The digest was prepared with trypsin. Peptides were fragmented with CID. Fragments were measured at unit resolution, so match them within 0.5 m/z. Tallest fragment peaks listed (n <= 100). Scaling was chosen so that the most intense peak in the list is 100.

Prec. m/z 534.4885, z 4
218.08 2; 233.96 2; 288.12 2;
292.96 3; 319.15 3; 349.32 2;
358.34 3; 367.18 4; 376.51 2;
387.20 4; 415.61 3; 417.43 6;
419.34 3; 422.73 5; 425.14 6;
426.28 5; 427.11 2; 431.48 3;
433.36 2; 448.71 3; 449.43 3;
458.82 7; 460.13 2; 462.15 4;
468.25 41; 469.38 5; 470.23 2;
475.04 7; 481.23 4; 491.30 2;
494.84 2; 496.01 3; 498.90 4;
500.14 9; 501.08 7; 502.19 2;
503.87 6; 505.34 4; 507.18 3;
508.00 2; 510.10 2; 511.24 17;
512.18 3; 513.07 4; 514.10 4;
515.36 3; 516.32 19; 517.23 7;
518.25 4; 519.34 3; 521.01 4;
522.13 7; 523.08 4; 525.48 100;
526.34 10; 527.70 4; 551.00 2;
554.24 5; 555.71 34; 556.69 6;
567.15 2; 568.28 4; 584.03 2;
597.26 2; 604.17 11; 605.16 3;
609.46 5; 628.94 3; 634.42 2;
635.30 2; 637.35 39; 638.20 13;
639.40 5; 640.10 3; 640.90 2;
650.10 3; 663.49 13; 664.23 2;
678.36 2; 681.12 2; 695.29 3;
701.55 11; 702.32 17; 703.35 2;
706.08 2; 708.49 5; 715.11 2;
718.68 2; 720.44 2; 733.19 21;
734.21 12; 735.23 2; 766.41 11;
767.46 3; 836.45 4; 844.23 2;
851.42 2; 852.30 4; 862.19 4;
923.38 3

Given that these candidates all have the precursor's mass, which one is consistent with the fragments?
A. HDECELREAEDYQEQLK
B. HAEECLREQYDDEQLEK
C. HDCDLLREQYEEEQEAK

C, i.e. HDCDLLREQYEEEQEAK. The number of matched b and y ions is 10 for A, 7 for B and 25 for C.

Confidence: high, 99%
Peak annotations:
ion	m/z
y_4	475.04
y_5	604.17
y_6	733.19
y_7	862.19
b_10++	637.35
b_11++	701.55
b_11+++	468.25
b_12++	766.41
b_12+++	511.24
b_16+++	663.49
b_9++ or y_13+++	555.71
y_5 isotope	605.16
y_6 isotope	734.21